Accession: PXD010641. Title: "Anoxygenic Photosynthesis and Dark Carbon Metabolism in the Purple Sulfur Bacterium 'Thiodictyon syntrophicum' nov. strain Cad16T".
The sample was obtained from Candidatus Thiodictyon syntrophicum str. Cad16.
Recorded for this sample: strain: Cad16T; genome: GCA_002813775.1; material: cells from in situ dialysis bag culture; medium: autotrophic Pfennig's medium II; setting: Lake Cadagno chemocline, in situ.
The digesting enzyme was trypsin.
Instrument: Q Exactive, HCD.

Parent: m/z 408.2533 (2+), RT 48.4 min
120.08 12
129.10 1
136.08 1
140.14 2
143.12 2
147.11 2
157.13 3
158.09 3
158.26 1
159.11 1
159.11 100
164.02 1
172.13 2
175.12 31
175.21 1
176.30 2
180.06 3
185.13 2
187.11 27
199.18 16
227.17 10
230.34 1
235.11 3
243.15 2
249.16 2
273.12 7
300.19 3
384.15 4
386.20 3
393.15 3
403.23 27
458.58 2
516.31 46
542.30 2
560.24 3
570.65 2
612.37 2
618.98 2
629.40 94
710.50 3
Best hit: SVLLLDR
Confidence: 98%
Alternatives: -
Modifications: none; Formula: C36H66N10O11; Calculated monoisotopic mass: 814.4913 Da; Mass error: +1.0 ppm; Explained intensity: 85%; Bond coverage: 4 of 6; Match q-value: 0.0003; Precursor neutral mass: 814.492 Da
What each peak is: y1-NH3+ (158.09), a2+ (159.11), y1+ (175.12), b2+ (187.11), LL-CO internal (199.18), LL internal (227.17), y2-NH3+ (273.12), b3+ (300.19), y3-NH3+ (386.20), y3+ (403.23), y4+ (516.31), y5-NH3+ (612.37), y5+ (629.40)